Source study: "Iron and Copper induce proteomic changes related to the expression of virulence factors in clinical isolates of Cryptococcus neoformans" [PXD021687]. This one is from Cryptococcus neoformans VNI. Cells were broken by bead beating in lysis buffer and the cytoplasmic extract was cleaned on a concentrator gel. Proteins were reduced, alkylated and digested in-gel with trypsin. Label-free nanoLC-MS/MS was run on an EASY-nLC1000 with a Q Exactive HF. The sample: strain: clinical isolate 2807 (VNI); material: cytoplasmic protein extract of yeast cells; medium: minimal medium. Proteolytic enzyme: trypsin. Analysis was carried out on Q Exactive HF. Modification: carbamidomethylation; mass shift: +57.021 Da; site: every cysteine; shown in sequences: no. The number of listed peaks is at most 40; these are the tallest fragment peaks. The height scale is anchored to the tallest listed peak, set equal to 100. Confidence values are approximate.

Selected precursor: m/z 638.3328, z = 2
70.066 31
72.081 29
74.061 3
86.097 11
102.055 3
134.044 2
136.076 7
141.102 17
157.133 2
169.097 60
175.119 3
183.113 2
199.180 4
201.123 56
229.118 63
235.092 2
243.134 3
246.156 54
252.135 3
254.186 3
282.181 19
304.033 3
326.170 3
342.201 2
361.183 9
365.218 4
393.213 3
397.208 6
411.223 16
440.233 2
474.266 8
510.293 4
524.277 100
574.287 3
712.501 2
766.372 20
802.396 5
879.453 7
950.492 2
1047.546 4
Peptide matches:
- VEPAIEYLDAR [firm]
Elemental formula: C57H90N14O19; Calculated mass: 1274.6507 Da; Matched intensity: 94%; Bonds covered: 8 of 10; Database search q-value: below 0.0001; Order not fixed by the main ion series: V1-E2, E6-Y7
What each peak is:
524.277,y9(2+)
229.118,b2
169.097,internal PA
201.123,a2
246.156,y2
70.066,immonium P
72.081,immonium V
766.372,y6
282.181,internal PAI
141.102,internal PA-28
411.223,internal EPAI
86.097,immonium L/I
361.183,y3
474.266,y4
879.453,y7
136.076,immonium Y
397.208,b4
802.396,b7
510.293,b5
1047.546,y9
243.134,internal IE
175.119,y1
574.287,internal PAIEY
102.055,immonium E
326.170,b3
950.492,y8
440.233,y7(2+)